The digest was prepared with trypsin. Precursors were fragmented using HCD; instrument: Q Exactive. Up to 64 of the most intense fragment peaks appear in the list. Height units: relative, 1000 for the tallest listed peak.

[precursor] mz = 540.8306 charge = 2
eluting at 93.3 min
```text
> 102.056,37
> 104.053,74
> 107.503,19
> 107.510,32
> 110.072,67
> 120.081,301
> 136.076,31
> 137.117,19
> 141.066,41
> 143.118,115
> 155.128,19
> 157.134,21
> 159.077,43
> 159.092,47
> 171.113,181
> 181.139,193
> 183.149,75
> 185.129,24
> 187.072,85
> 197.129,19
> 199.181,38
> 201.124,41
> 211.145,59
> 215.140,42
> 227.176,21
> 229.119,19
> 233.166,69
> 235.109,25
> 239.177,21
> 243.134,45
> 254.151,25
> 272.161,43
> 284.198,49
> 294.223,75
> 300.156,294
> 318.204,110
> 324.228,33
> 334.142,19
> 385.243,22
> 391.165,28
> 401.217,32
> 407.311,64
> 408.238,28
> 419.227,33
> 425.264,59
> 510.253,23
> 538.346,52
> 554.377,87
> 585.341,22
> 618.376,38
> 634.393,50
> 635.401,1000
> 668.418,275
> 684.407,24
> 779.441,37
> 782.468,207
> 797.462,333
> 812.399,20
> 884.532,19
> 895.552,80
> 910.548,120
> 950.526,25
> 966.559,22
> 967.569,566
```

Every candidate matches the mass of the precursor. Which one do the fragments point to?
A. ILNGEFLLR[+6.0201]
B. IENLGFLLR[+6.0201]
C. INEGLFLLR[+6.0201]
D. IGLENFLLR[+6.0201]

Answer: D
b and y ions matched in the spectrum: 6 for A, 6 for B, 5 for C and 10 for D.

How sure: high, 99%
Identified fragments: 102.056: imm E; 120.081: imm F; 143.118: a2; 171.113: b2; 181.139: y1; 199.181: internal LL-CO; 215.140: internal LE-CO; 227.176: internal LL; 243.134: internal LE; 284.198: b3; 294.223: y2; 300.156: internal GLE; 391.165: internal ENF; 407.311: y3; 510.253: b5-NH3; 554.377: y4; 668.418: y5; 797.462: y6; 910.548: y7; 967.569: y8